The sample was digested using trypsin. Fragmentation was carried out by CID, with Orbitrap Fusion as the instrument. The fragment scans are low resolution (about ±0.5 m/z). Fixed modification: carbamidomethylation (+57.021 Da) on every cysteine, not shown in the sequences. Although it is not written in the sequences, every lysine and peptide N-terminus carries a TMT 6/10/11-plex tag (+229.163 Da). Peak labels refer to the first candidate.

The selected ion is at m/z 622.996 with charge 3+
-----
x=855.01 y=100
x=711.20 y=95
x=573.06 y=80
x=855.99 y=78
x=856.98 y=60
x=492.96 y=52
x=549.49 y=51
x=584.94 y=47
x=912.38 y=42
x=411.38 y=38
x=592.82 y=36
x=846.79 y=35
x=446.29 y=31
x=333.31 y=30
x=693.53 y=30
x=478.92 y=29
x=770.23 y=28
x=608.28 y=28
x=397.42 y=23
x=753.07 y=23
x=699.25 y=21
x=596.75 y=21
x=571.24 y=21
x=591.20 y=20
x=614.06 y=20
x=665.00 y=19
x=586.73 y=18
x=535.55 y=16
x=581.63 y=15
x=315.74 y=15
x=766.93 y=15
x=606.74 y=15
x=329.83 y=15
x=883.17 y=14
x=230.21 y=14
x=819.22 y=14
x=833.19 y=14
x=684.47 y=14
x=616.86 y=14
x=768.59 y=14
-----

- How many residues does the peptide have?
  Residue count: 11.

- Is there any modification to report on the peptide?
  No, nothing to report.

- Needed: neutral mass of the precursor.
  The neutral mass is 1865.966 Da, from (m/z − 1.00728) × 3.

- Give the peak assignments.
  {"y5": 699.25, "y6": 770.23, "b2++": 329.83, "b3++": 411.38, "b4++": 492.96, "b5++": 549.49, "b6++": 584.94, "b7++": 665.00, "b8++": 693.53, "b9++": 766.93, "b10++": 846.79, "b8-H2O++": 684.47}

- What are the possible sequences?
  KAYYLACGFCR
ID confidence: very strong, 99%
Close rivals: none close